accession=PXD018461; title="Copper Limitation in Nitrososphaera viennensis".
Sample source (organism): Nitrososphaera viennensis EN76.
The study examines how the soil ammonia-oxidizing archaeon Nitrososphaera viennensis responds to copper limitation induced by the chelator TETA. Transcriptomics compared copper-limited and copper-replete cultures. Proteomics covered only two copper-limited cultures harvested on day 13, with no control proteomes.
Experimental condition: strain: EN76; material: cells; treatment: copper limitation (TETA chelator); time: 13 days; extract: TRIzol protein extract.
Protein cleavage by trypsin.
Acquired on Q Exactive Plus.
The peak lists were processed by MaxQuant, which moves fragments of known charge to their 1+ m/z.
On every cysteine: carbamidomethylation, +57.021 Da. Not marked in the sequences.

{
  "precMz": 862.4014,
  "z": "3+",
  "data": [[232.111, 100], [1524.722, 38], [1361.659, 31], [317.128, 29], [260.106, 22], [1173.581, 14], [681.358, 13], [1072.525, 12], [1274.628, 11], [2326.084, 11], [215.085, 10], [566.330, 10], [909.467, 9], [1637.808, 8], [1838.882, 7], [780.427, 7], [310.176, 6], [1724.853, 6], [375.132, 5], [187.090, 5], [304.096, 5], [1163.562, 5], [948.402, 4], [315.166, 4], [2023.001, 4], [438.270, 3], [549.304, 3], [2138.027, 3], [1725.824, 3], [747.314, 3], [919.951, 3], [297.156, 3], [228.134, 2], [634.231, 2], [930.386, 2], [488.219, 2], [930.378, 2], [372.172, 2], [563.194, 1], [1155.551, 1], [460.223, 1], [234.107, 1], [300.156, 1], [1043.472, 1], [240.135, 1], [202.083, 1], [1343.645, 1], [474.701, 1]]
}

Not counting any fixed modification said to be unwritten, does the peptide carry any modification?
No modifications to list.

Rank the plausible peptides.
CVGMDALNSLYSTTYEVDQKYK
Est. probability: 0.99
Lower-ranked matches: nothing close

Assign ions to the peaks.
y2	310.176
y3	438.270
y4	566.330
y5	681.358
y6	780.427
y7	909.467
y8	1072.525
y9	1173.581
y10	1274.628
y11	1361.659
y12	1524.722
y13	1637.808
y14	1724.853
y15	1838.882
y15²⁺	919.951
y17	2023.001
y18	2138.027
y20	2326.084
y20²⁺	1163.562
b2	260.106
b3	317.128
b5	563.194
b6	634.231
b7	747.314
b9	948.402
y4-NH3	549.304
y11-H2O	1343.645
b9-H2O	930.378
b10-H2O	1043.472
a2	232.111
int NS	202.083
int LN	228.134
int LNS-H2O	297.156
int DAL	300.156
int GMD	304.096
int LNS	315.166
int GMDA	375.132

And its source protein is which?
4-hydroxybutyryl-CoA dehydratase (NVIE_017160, A0A060HL93), residues 102 to 123.

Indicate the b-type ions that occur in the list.
b2, b3, b5, b6, b7 and b9.